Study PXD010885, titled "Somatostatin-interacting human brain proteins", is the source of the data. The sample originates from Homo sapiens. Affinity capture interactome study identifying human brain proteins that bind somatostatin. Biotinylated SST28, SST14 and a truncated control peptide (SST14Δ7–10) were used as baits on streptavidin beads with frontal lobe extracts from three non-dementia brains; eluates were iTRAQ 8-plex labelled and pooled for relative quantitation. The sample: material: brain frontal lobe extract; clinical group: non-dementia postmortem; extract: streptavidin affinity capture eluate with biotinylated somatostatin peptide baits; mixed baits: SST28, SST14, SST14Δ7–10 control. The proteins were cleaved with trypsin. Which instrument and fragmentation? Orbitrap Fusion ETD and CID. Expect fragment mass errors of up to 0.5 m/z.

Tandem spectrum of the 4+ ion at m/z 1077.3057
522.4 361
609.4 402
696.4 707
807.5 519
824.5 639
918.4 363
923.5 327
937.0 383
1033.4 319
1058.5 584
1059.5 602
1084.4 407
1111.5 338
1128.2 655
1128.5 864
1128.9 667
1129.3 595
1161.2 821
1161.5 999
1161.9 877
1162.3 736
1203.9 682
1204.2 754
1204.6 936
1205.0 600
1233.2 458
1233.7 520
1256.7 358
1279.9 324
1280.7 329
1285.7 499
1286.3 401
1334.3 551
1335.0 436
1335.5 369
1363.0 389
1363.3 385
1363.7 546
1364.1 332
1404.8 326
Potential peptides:
  [iTRAQ8plex]-K[iTRAQ8plex]DIEN[Deamidated]QYETQITQIEHEVSSSGQEVQSSAK[iTRAQ8plex] (prob. 25%)
  [iTRAQ8plex]-K[iTRAQ8plex]DIENQ[Deamidated]YETQITQIEHEVSSSGQEVQSSAK[iTRAQ8plex] (prob. 15%)
  [iTRAQ8plex]-K[iTRAQ8plex]DIENQYETQ[Deamidated]ITQIEHEVSSSGQEVQSSAK[iTRAQ8plex] (prob. 15%)
  [iTRAQ8plex]-K[iTRAQ8plex]DIENQYETQITQ[Deamidated]IEHEVSSSGQEVQSSAK[iTRAQ8plex] (prob. 15%)
The fragments leave the site open.
Fragment annotation for the leading candidate:
* 522.4 = y2 +AK[iTRAQ8plex]
* 609.4 = y3 +S
* 696.4 = y4 +S
* 824.5 = y5 +Q
* 923.5 = y6 +V
* 1033.4 = y25^3
* 1404.8 = b18^2
* 937.0 = b18^3
* 1128.9 = b24^3
* 1161.9 = b25^3 +V
* 1204.6 = b26^3 +Q
* 1286.3 = b29^3 +SSA